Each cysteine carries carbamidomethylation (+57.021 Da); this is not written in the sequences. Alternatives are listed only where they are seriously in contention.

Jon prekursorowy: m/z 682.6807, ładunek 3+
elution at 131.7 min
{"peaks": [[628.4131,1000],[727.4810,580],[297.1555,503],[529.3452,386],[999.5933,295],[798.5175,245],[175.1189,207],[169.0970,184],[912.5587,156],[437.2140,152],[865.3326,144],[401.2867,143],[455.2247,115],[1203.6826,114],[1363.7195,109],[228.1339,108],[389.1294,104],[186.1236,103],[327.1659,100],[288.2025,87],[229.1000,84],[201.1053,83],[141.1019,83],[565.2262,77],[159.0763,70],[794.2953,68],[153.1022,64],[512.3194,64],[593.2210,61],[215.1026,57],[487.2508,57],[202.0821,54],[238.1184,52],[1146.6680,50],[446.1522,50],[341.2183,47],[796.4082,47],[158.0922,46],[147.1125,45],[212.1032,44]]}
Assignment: GTPAQPMCGFSNAVVQILR (very strong, 99%)
Elemental formula: C88H144N26O26S2
Calculated monoisotopic mass: 2045.0187 Da
Mass error: +0.8 ppm
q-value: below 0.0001
Protein: Glutaredoxin-related protein 5, mitochondrial (glrx5, A0A8C4H2B4)
Location: 60-78
Species: Dicentrarchus labrax
Observed mass: 2045.020 Da
Order not shown by the fragments: G1-T2, P3-A4, P6-M7
Peak annotations: {"175.12": "y1+ +R", "288.20": "y2+ +L", "401.29": "y3+ +I", "529.35": "y4+ +Q", "628.41": "y5+ +V", "727.48": "y6+ +V", "798.52": "y7+ +A", "912.56": "y8+ +N", "999.59": "y9+ +S", "1146.67": "y10+ +F", "1203.68": "y11+ +G", "1363.72": "y12+ +C", "796.41": "y14++ +PM", "159.08": "b2+ +GT", "327.17": "b4+ +PA", "455.22": "b5+ +Q", "158.09": "y1-NH3+", "512.32": "y4-NH3+", "238.12": "b3-H2O+", "437.21": "b5-H2O+", "228.13": "a3+", "141.10": "internal PA-CO", "169.10": "internal PA", "201.11": "internal PM-CO", "202.08": "internal SN", "229.10": "internal PM", "297.16": "internal PAQ", "341.22": "internal VQI", "389.13": "internal PMC", "446.15": "internal PMCG", "593.22": "internal PMCGF"}

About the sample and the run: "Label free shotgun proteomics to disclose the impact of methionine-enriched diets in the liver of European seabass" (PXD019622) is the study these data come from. The sample was sourced from Dicentrarchus labrax. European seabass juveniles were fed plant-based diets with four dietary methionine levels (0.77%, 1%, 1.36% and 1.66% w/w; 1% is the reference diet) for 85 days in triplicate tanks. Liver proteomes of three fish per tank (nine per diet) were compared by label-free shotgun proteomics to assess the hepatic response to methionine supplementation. Sample conditions: material: liver; time: 85 days of feeding. Digestion protease: trypsin. Acquisition was done on Q Exactive.